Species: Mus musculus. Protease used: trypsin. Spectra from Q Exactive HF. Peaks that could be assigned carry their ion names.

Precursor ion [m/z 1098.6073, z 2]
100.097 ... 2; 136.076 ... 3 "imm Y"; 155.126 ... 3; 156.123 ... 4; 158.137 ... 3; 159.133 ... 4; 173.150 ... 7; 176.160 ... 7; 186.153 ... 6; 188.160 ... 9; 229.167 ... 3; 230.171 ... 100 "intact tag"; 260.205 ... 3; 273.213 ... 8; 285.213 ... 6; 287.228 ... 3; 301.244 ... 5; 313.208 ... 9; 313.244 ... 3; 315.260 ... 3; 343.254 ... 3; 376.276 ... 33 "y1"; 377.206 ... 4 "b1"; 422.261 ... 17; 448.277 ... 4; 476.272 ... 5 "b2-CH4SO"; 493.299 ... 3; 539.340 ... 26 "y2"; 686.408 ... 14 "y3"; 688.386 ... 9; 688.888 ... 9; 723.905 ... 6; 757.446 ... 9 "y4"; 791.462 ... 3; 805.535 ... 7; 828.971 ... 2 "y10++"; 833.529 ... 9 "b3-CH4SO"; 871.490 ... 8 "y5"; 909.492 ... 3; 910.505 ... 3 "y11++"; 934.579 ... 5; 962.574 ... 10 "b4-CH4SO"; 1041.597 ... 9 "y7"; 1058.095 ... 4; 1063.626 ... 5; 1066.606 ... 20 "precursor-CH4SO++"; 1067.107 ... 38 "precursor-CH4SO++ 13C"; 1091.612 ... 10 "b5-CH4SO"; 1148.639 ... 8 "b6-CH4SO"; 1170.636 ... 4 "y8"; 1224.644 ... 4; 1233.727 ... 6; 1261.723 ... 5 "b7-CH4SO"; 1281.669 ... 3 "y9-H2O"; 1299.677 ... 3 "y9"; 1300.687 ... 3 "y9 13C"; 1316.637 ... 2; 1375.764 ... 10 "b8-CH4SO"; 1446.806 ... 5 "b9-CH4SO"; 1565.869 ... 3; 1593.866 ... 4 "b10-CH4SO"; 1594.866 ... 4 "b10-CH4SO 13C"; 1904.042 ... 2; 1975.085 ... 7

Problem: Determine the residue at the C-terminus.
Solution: K (lysine).

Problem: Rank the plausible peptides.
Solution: [TMT6plex]-M[Oxidation]YK[TMT6plex]EEGLNAFYK[TMT6plex]
Probability correct: 99%
Lower-ranked matches: none found